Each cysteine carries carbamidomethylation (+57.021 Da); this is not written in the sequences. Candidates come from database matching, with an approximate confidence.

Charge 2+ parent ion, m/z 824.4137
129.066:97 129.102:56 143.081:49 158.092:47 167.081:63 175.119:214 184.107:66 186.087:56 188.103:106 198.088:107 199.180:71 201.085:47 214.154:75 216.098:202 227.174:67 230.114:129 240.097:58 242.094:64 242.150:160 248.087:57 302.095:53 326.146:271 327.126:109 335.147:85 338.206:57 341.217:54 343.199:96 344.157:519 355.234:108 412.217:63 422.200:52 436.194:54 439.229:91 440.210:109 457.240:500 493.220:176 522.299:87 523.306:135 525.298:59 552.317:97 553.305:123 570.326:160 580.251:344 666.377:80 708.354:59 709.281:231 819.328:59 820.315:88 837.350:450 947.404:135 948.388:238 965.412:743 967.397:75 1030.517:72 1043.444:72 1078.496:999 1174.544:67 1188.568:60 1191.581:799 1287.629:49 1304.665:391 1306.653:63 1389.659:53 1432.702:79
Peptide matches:
  NTQLLLQQESGTCR - 99%
Molecular formula: C66H114N22O25S | Theoretical neutral mass: 1646.8046 Da | Intensity explained: 80% | Bonds covered: 11 of 13 | Species: Streptomyces peucetius | Observed mass: 1646.813 Da | Order not fixed by the main ion series: N1-T2, Q8-E9
Ions assigned: y1-NH3 = 158.092, y1 = 175.119, a2 = 188.103, b2-H2O = 198.088, internal LL-CO = 199.180, internal QL-CO = 214.154, b2 = 216.098, internal LL = 227.174, internal TQ = 230.114, internal QL = 242.150, b3-H2O = 326.146, b3-NH3 = 327.126, y2 = 335.147, internal TQL = 343.199, b3 = 344.157, internal QLL = 355.234, y3 = 436.194, b4-H2O = 439.229, b4-NH3 = 440.210, b4 = 457.240, y4 = 493.220, b5-H2O = 552.317, b5-NH3 = 553.305, b5 = 570.326, y5 = 580.251, b6-NH3 = 666.377, y12-NH3 2+ = 708.354, y7 = 837.350, y8-H2O = 947.404, y8-NH3 = 948.388, y8 = 965.412, y9 = 1078.496, y10-NH3 = 1174.544, y10 = 1191.581, y11-NH3 = 1287.629, y11 = 1304.665

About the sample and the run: The sample material stems from Streptomyces peucetius subsp. caesius. Peptides were produced with trypsin as the protease. MS2 spectra: HCD, acquired on Q Exactive HF.